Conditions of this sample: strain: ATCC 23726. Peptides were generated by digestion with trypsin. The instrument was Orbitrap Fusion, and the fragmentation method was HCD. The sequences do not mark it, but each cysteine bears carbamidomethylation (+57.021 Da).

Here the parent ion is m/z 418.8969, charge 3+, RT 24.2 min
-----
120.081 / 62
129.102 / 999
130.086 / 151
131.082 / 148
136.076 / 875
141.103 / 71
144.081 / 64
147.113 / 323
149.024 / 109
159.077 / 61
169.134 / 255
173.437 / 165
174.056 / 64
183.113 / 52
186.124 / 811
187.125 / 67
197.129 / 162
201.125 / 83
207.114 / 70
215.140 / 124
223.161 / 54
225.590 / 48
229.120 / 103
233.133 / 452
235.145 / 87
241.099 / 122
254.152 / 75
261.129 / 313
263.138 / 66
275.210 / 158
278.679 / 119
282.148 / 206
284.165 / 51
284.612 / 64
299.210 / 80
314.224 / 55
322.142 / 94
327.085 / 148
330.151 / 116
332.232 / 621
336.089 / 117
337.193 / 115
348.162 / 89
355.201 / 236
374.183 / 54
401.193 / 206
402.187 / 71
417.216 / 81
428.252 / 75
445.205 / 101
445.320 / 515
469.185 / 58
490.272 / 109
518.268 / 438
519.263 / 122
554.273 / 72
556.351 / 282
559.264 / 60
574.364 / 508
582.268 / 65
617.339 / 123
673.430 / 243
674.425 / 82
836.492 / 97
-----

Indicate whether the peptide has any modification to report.
Yes. What should be reported: oxidation on M1.

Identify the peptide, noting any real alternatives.
M[Oxidation]LSAYVEIGKK - very likely, 85%; else M[Oxidation]LSAYVELGKK - long shot, 15%
The I/L forms fit the peaks equally well.

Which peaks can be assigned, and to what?
y1-H2O (129.102) | y1-NH3 (130.086) | internal SA-CO (131.082) | Y immonium (136.076) | y1 (147.113) | internal SA (159.077) | internal LS-H2O (183.113) | internal GK (186.124) | internal GK isotope (187.125) | b2-CH4SO (197.129) | internal LS (201.125) | y4++ (223.161) | internal VE (229.120) | a2 (233.133) | b2 (261.129) | y2 (275.210) | y5-H2O++ (278.679) | b3-CH4SO (284.165) | internal IGK (299.210) | y3-H2O (314.224) | internal SAY (322.142) | b3-H2O (330.151) | y3 (332.232) | b3 (348.162) | b4-CH4SO (355.201) | b4-H2O (401.193) | internal EIGK (428.252) | y4 (445.320) | b5-CH4SO (518.268) | y5-H2O (556.351) | y5 (574.364) | b5 (582.268) | y6 (673.430) | y7 (836.492)

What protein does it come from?
Autotransporter beta-domain protein (HMPREF0397_2106, D5RFX1), residues 236 to 246.